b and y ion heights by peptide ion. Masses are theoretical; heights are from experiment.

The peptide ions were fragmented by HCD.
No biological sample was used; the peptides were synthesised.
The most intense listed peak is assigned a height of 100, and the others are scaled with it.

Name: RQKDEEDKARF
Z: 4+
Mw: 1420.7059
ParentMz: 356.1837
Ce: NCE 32
mass_to_charge: [166.086, 261.163, 264.648, 285.167, 318.677, 322.187, 329.169, 383.198, 393.224, 393.691, 413.262, 447.719, 451.204, 505.233, 521.319, 528.289, 636.346, 657.331, 765.389, 894.432]
height: [5, 5, 13, 38, 9, 23, 5, 3, 100, 5, 11, 3, 5, 10, 27, 13, 21, 6, 14, 4]
assignment: ["y1", "y4^2", "b4^2", "b2", "y5^2", "y2", "b5^2", "y6^2", "y3", "b6^2", "b3", "y7^2", "b7^2", "y8^2", "y4", "b4", "y5", "b5", "y6", "y7"]

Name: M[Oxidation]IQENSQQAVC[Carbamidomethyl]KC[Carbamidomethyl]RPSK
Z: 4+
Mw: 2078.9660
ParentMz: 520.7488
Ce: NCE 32
mass_to_charge: [147.113, 261.127, 324.168, 331.198, 369.192, 388.216, 389.185, 411.878, 468.231, 483.575, 487.299, 517.765, 521.589, 553.284, 583.932, 607.289, 617.313, 632.271, 645.294, 647.329, 681.342, 717.329, 719.303, 775.424, 781.880, 846.401, 935.455, 1034.523, 1105.561]
height: [12, 14, 2, 8, 6, 2, 21, 2, 34, 5, 4, 37, 9, 100, 2, 4, 91, 16, 2, 16, 20, 3, 11, 10, 8, 8, 18, 5, 3]
assignment: ["y1", "b2", "y5^2", "y3", "y9^3", "y6^2", "b3", "y10^3", "y7^2", "y12^3", "y4", "y8^2", "y13^3", "y9^2", "b14^3", "y15^3", "y10^2", "b5", "b16^3", "y5", "y11^2", "b12^2", "b6", "y6", "y13^2", "y14^2", "y7", "y8", "y9"]

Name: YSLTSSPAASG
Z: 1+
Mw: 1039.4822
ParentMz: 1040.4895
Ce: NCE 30
mass_to_charge: [163.071, 234.108, 251.103, 305.146, 364.187, 402.198, 465.234, 489.230, 552.266, 576.262, 639.298, 807.388, 878.425, 965.457]
height: [3, 5, 7, 5, 2, 100, 9, 18, 3, 5, 3, 3, 3, 2]
assignment: ["y2", "y3", "b2", "y4", "b3", "y5", "b4", "y6", "b5", "y7", "b6", "b8", "b9", "b10"]